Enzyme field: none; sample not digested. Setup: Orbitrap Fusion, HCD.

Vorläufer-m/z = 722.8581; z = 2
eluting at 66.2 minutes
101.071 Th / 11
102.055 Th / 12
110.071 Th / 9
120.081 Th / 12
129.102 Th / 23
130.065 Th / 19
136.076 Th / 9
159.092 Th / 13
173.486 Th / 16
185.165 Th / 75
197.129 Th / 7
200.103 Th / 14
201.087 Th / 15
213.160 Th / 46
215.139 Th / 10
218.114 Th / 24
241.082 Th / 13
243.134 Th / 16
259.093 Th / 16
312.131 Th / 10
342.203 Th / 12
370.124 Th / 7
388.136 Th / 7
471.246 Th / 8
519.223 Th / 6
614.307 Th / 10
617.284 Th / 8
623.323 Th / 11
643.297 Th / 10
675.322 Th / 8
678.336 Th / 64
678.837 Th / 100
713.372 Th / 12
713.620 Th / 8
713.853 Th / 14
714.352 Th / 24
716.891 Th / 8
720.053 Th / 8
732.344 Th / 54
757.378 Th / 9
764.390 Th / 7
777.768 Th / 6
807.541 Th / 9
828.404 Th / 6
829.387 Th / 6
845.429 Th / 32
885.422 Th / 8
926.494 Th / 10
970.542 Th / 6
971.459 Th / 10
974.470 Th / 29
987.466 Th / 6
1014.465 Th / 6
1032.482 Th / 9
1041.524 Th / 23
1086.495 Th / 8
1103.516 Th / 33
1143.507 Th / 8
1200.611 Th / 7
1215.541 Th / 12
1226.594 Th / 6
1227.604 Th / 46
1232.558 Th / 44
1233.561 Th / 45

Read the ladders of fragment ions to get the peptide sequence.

In neutral form, the 2+ precursor at m/z 722.8581 has a mass of 1443.702 Da.

y ions, from the C-terminus, starting at water plus a proton (19.018):
y2 218.114: +199.096 = a gap, perhaps A + Q
y4 519.223: +301.109 = a gap, perhaps D + W
y5 675.322: +156.099 = R
y6 732.344: +57.022 = G
y7 845.429: +113.085 = L/I
y8 974.470: +129.041 = E
y9 1103.516: +129.046 = E
y10 1232.558: +129.042 = E
Last y ion to MH+: 212.15 = a gap, perhaps L/I + V

b series | from N-terminus | start H+ (1.007):
b2 213.160: +212.153 = a gap, perhaps L/I + V
b3 342.203: +129.043 = E
b4 471.246: +129.043 = E
b6 713.372: +242.126 = a gap, perhaps E + L/I, or K + N
b8 926.494: +213.122 = a gap, perhaps G + R, or N + V
b9 1041.524: +115.030 = D
b10 1227.604: +186.080 = W
Final b -> MH+ less water: 199.09 = a gap, perhaps A + Q

Result: [212.153]EEELGRDW[199.096], incomplete where a mass is shown. L = Leu or Ile.

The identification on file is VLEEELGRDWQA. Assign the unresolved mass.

212.153 Da is VL, whose residues add up to 212.152.
199.096 Da is QA, whose residues add up to 199.096.
Peptide mass: 1443.699 Da (calculated).

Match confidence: high
Assigned peaks: 101.071 (imm(Q)), 102.055 (imm(E)), 159.092 (imm(W)), 185.165 (a2+), 200.103 (y2-H2O+), 201.087 (y2-NH3+), 213.160 (b2+), 215.139 (internal LE-CO), 218.114 (y2+), 241.082 (internal EE-H2O), 243.134 (internal LE), 259.093 (internal EE), 342.203 (b3+), 370.124 (internal EEE-H2O), 388.136 (internal EEE), 471.246 (b4+), 519.223 (y4+), 614.307 (b10++), 675.322 (y5+), 678.336 (b11++), 678.837 (b11++ isotope), 713.372 (b6+), 713.853 (parent-H2O++), 714.352 (parent-NH3++), 732.344 (y6+), 828.404 (y7-NH3+), 845.429 (y7+), 926.494 (b8+), 974.470 (y8+), 1041.524 (b9+), 1086.495 (y9-NH3+), 1103.516 (y9+), 1215.541 (y10-NH3+), 1227.604 (b10+), 1232.558 (y10+), 1233.561 (y10+ isotope)